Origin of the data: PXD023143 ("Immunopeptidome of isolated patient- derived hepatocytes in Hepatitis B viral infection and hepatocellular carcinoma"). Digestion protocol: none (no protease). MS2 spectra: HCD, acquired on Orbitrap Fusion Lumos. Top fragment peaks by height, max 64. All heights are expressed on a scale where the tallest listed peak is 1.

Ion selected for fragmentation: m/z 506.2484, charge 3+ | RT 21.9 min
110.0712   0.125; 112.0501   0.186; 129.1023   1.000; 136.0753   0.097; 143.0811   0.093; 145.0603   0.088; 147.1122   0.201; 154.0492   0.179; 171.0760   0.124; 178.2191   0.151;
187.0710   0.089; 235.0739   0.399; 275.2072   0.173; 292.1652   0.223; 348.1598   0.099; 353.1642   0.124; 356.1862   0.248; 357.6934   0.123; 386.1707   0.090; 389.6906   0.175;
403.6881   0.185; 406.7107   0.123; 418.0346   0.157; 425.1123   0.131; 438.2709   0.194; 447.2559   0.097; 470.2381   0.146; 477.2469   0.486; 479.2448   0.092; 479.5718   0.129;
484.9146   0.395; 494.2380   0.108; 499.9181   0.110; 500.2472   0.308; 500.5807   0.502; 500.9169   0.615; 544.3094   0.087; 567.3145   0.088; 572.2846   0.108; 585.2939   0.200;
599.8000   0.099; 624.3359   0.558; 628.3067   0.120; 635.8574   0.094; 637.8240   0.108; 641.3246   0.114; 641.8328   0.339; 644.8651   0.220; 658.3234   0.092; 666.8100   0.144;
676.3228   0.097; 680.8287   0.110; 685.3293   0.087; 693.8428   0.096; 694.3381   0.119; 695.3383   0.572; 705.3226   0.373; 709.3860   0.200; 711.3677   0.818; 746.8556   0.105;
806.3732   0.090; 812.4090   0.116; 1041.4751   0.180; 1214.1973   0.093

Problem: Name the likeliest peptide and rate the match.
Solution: SM[Oxidation]IKNDTSGEYKK (prob. 0.99)

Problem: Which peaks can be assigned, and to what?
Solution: 147.1122 (y1) | 275.2072 (y2) | 438.2709 (y3) | 567.3145 (y4) | 624.3359 (y5) | 711.3677 (y6) | 356.1862 (y6^2+) | 812.4090 (y7) | 406.7107 (y7^2+) | 1041.4751 (y9) | 585.2939 (y10^2+) | 641.8328 (y11^2+) | 235.0739 (b2) | 348.1598 (b3) | 705.3226 (b6) | 353.1642 (b6^2+) | 806.3732 (b7) | 403.6881 (b7^2+) | 129.1023 (y1-18) | 694.3381 (y6-17) | 171.0760 (b2-64) | 572.2846 (b5-18) | 641.3246 (b6-64) | 484.9146 (precursor-64^3+) | 500.2472 (precursor-18^3+) | 500.5807 (precursor-17^3+) | 145.0603 (internal SG) | 187.0710 (internal GE) | 292.1652 (internal YK) | 136.0753 (immonium Y) | 500.9169 (precursor-17^3+ iso1)

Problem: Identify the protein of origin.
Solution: Annexin A6 (ANXA6, P08133), residues 303 to 315.